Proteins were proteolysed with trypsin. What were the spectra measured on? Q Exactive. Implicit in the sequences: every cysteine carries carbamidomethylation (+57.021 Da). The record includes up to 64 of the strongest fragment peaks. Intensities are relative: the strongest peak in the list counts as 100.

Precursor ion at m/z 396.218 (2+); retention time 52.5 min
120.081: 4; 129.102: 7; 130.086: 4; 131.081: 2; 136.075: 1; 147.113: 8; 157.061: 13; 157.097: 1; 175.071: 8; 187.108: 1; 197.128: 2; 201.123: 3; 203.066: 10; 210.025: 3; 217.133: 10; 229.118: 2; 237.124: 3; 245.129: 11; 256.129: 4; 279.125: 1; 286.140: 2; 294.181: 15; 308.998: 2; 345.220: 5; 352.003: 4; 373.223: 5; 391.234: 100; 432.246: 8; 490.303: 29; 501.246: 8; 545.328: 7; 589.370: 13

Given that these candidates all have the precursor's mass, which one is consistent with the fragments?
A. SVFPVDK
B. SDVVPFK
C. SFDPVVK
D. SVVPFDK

The answer is B.

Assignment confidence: confident
Assignments:
120.08 immonium F
129.10 y1-H2O+
130.09 y1-NH3+
147.11 y1+
175.07 a2+
197.13 internal-VP
203.07 b2+
217.13 internal-PF-CO
245.13 internal-PF
294.18 y2+
373.22 y3-H2O+
391.23 y3+
490.30 y4+
589.37 y5+